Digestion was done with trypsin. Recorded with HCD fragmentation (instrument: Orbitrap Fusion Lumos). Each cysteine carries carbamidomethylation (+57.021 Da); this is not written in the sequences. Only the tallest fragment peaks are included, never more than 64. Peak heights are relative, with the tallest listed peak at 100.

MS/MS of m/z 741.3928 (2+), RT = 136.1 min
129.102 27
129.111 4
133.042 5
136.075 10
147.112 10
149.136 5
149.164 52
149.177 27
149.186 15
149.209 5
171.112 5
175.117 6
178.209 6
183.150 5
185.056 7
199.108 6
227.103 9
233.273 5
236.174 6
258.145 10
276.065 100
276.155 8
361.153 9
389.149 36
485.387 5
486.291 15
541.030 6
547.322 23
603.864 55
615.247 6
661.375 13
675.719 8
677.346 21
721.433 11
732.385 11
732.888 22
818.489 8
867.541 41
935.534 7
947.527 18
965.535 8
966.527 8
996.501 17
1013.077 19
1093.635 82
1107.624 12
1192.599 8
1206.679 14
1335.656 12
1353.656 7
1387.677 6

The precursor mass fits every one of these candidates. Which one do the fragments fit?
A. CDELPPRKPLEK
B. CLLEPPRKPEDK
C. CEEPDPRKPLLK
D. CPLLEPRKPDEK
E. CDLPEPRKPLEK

E

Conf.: secure, 99%
Peak identities: 147.112 -> y1, 276.155 -> y2, 486.291 -> y4, 867.541 -> y7, 1093.635 -> y9, 547.322 -> y9++, 603.864 -> y10++, 661.375 -> y11++, 276.065 -> b2, 389.149 -> b3, 615.247 -> b5, 996.501 -> b8, 129.102 -> y1-H2O, 258.145 -> y2-H2O, 133.042 -> a1, 361.153 -> a3, 732.385 -> prec-H2O++, 199.108 -> int(PE-CO), 227.103 -> int(PE), 721.433 -> int(PRKPLE)